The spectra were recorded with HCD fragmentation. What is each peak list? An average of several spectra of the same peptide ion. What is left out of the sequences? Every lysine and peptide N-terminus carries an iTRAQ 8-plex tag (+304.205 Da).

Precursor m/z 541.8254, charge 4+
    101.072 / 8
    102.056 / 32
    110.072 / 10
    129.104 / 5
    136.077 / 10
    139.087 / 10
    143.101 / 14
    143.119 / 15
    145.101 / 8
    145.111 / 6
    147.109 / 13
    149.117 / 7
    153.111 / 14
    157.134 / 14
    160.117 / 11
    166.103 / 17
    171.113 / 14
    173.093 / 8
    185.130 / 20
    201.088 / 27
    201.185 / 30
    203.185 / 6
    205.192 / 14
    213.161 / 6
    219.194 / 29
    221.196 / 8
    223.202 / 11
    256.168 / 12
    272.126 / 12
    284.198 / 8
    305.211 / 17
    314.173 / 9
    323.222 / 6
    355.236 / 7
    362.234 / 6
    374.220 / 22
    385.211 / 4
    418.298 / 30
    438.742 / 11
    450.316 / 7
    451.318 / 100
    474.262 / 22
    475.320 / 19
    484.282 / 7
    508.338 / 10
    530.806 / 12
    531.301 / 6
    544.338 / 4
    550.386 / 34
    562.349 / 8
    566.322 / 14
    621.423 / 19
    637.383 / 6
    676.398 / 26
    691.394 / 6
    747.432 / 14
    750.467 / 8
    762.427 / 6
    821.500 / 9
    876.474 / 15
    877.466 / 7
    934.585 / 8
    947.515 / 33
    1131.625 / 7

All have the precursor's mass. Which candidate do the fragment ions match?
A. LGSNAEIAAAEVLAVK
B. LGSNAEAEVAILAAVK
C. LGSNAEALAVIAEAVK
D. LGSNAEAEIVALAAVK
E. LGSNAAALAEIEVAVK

C
Totals of matched b and y ions: 10 for A, 10 for B, 14 for C, 10 for D and 8 for E.

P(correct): 0.99
Annotation:
451.318: y1
550.386: y2
947.515: b7
102.056: Imm-E
418.298: b1
676.398: b4
475.320: b2
621.423: y3
305.211: tag ion
876.474: b6
747.432: b5
256.168: int. ALA
272.126: int. AEA
821.500: y5
314.173: int. EAL
284.198: int. LAV
750.467: y4
934.585: y6
562.349: b3
355.236: int. ALAV
1131.625: b9
877.466: b6 iso1
385.211: int. AEAL
544.338: b3-H2O